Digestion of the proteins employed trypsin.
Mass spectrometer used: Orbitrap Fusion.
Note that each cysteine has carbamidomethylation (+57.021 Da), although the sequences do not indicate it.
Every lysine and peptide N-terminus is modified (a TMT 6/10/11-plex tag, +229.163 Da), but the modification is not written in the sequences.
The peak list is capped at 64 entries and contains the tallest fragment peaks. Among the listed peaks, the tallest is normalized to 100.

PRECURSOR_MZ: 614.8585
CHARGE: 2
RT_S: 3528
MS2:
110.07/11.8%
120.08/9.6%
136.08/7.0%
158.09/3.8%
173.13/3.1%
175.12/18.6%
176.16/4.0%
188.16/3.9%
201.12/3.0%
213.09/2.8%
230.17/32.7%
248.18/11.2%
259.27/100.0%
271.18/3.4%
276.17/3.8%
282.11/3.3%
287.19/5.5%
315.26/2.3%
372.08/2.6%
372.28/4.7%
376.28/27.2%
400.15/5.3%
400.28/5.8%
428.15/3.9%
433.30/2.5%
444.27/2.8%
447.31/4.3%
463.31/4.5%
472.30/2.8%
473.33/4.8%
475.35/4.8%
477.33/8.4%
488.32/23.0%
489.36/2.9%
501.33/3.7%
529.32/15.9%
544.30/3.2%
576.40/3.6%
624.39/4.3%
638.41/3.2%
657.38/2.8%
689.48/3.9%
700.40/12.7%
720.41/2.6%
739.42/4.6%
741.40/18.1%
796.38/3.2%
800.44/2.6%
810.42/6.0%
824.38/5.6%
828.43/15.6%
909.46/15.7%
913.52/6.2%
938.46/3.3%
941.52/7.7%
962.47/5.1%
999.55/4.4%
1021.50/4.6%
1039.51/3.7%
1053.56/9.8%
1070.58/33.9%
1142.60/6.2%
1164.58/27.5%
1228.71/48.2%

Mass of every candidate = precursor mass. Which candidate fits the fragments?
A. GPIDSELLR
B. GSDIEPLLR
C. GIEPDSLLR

The answer is C.

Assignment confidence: 99%
Labelled peaks:
- prec, 1228.71
- cleaved tag, 230.17
- y(4), 488.32
- y(1), 175.12
- b(5), 741.40
- b(3), 529.32
- b(6), 828.43
- y(6), 700.40
- b(7), 941.52
- a(7), 913.52
- b(6)-H2O, 810.42
- b(2), 400.28
- b(1), 287.19
- a(2), 372.28
- y(1)-NH3, 158.09
- a(3), 501.33
- y(2)-NH3, 271.18
- a(6), 800.44